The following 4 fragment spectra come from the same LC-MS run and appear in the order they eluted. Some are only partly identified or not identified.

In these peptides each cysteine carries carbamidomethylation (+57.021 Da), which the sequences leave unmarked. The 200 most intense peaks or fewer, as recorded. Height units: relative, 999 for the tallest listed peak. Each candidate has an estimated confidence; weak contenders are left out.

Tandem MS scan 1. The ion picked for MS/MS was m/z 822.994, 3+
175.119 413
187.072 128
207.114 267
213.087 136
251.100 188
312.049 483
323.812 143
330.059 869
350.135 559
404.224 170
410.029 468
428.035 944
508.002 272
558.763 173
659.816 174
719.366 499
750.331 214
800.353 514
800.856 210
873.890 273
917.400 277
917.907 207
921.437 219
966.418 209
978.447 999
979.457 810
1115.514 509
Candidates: {"ADYADSFT(ph)ENGTHGSDSVESAAR": "80%", "ADYADSFTENGT(ph)HGSDSVESAAR": "15%"}
The doubt is over which residue is modified.
Protein's organism: Klebsiella pneumoniae
Ion assignments for the leading candidate: 978.447 y10, 979.457 y10 iso1, 350.135 b3, 800.353 y16-H3PO4++, 1115.514 y11, 719.366 y7, 175.119 y1, 917.400 y18-H3PO4++, 873.890 y17-H3PO4++, 921.437 y9, 750.331 y15-NH3++, 800.856 y16-H3PO4++ iso1, 917.907 y18-H3PO4++ iso1, 404.224 y4, 187.072 b2

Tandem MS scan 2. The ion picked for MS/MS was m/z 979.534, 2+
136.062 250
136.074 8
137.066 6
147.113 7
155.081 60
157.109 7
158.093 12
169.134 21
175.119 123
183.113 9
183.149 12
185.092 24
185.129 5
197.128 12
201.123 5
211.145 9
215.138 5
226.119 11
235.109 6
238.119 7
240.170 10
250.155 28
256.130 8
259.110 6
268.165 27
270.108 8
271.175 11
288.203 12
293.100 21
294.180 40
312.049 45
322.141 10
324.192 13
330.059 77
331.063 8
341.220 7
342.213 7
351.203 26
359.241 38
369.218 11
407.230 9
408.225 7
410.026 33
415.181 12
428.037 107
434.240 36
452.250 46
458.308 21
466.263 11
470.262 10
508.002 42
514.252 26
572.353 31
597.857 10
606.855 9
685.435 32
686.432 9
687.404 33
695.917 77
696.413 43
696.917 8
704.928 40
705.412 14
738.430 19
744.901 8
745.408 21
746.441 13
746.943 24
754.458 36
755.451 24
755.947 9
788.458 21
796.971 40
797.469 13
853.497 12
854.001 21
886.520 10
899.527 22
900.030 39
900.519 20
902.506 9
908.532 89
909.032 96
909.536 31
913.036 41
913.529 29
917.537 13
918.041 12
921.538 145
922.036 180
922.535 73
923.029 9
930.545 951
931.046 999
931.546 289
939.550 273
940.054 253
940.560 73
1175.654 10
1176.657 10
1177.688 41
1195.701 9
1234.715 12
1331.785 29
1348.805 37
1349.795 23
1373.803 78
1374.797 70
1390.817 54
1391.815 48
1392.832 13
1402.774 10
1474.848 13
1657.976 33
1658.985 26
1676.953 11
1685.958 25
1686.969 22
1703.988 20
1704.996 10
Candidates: {"GPLTTPVGGGIRS(ph)LNVALR": "99%"}
Mods: phosphorylation on S13; Backbone bonds with an ion: 9 of 18; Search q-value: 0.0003; Residues whose order the peaks leave open: G1-P2, P6-S13
Ion assignments: 931.046 parent-H3PO4++ iso1, 930.545 parent-H3PO4++, 931.546 parent-H3PO4++ iso2, 175.119 y1, 695.917 y14-H3PO4++, 155.081 b2, 1390.817 y14-H3PO4, 1391.815 y14-H3PO4 iso1, 452.250 b5-H2O, 696.413 y14-H3PO4++ iso1, 796.971 y16-H3PO4++, 359.241 y3, 754.458 y7-H3PO4, 685.435 y6, 572.353 y5, 250.155 b3-H2O, 268.165 b3, 351.203 b4-H2O, 1685.958 b18-H3PO4, 1686.969 b18-H3PO4 iso1, 169.134 int PV-CO, 458.308 y4, 746.441 y15-H3PO4++, 797.469 y16-H3PO4++ iso1, 158.093 y1-NH3, 197.128 int PV, 183.149 int PL-CO, 288.203 y2, 271.175 y2-NH3, 1175.654 b13-H3PO4, 470.262 b5, 1402.774 b15-H3PO4, 597.857 y12-H3PO4++, 1176.657 b13-H3PO4 iso1, 240.170 a3, 211.145 int PL, 686.432 y6 iso1, 744.901 y14++, 696.917 y14-H3PO4++ iso2, 157.109 y1-H2O, 342.213 y3-NH3, 215.138 int LT, 185.129 int AL

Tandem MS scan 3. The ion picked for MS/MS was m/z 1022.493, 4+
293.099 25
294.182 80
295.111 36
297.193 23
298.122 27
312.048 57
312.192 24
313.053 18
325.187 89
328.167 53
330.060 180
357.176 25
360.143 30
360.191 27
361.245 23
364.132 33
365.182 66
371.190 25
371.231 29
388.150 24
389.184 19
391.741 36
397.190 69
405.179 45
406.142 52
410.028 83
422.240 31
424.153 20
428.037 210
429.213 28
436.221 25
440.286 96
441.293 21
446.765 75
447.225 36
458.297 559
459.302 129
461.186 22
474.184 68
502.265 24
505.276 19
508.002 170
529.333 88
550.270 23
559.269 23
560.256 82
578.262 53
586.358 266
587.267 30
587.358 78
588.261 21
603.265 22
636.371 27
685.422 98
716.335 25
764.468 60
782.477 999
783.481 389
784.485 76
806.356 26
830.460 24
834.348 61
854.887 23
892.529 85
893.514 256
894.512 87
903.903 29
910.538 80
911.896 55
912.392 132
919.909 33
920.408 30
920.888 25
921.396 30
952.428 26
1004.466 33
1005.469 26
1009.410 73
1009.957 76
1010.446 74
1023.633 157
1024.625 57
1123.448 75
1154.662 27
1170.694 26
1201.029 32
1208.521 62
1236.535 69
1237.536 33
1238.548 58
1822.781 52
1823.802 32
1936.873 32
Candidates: {"YSMPVPMM(ox)NIINGGEHADNNVDIQEFMIQPVGAPTLK": "80%", "YSMPVPM(ox)MNIINGGEHADNNVDIQEFMIQPVGAPTLK": "10%"}
The doubt is over which residue is modified.
Protein's organism: Klebsiella pneumoniae
Ion assignments for the leading candidate: 782.477 y8, 458.297 y4, 783.481 y8 iso1, 586.358 y6, 893.514 y9-NH3, 459.302 y4 iso1, 685.422 y7, 440.286 y4-H2O, 325.187 int QPV, 529.333 y5, 894.512 y9-NH3 iso1, 892.529 y9-H2O, 560.256 b5-H2O, 294.182 int PVP, 910.538 y9, 587.358 y6 iso1, 784.485 y8 iso2, 446.765 y9-H2O++, 1208.521 b22++, 764.468 y8-H2O, 578.262 b5, 328.167 int MPV, 405.179 int QEF, 391.741 y8++, 364.132 b3-H2O, 422.240 int PVGAP, 1154.662 y11, 806.356 b7, 357.176 int DIQ, 371.190 int IQE, 312.192 int PTL, 550.270 a5, 361.245 y3, 461.186 b4-H2O, 603.265 int PMM(ox)NI, 441.293 y4-H2O iso1

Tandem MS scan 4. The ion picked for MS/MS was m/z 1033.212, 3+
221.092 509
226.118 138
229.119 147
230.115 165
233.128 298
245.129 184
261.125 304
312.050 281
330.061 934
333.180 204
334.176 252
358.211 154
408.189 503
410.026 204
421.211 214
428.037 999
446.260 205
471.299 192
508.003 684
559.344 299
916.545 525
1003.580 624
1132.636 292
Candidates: {"GYLSPYFINKPDTGAVELESPFILLADK": "90%"}
Mods: none; Backbone bonds with an ion: 8 of 27; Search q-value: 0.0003; Residues whose order the peaks leave open: G1-Y2, P5-E19, P21-I23, A26-K28
Ion assignments: 1003.580 y9, 916.545 y8, 221.092 b2, 408.189 int PYF, 559.344 y5, 334.176 b3, 421.211 b4, 446.260 y4, 333.180 y3, 471.299 int PFIL, 230.115 int TGA, 358.211 int PFI

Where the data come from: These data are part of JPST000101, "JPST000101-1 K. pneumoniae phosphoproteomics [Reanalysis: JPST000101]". Taxon: Klebsiella pneumoniae. Recorded for this sample: extract: phosphopeptide enrichment. Peptides were produced with trypsin as the protease. Data were collected on TripleTOF 5600.